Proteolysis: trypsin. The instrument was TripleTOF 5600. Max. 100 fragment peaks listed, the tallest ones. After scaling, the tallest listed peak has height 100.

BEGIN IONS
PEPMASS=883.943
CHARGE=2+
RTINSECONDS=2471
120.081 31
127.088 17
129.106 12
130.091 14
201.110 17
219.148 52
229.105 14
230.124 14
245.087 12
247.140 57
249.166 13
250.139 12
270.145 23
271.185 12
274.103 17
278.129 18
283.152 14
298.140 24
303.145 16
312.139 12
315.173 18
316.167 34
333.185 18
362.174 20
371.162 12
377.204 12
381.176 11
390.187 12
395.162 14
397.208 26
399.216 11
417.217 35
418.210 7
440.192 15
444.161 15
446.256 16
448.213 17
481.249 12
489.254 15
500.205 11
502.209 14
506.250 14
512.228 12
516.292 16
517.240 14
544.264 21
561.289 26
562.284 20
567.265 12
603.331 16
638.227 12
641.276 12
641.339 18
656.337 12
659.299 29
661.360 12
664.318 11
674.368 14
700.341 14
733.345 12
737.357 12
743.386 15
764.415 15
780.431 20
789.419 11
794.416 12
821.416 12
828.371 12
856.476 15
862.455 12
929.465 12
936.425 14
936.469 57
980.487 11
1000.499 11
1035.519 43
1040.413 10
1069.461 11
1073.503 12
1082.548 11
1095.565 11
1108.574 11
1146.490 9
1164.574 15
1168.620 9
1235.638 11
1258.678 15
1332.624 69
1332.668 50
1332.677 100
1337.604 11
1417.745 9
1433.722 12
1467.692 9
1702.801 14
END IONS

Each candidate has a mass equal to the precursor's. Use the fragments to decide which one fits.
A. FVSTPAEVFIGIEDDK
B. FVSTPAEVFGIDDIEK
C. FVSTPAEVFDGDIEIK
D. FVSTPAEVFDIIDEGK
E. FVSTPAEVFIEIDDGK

FVSTPAEVFDIIDEGK, candidate D.

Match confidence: 99%
Annotation:
120.081  immonium F
219.148  a_2
247.140  b_2
270.145  int. TPA
298.140  int. PAE
316.167  b_3-H2O
362.174  int. VFD
397.208  int. PAEV
417.217  b_4-H2O
448.213  y_4
544.264  y_5-NH3
561.289  y_5
674.368  y_6
936.469  y_8
1035.519  y_9
1164.574  y_10
1235.638  y_11
1332.668  y_12
1433.722  y_13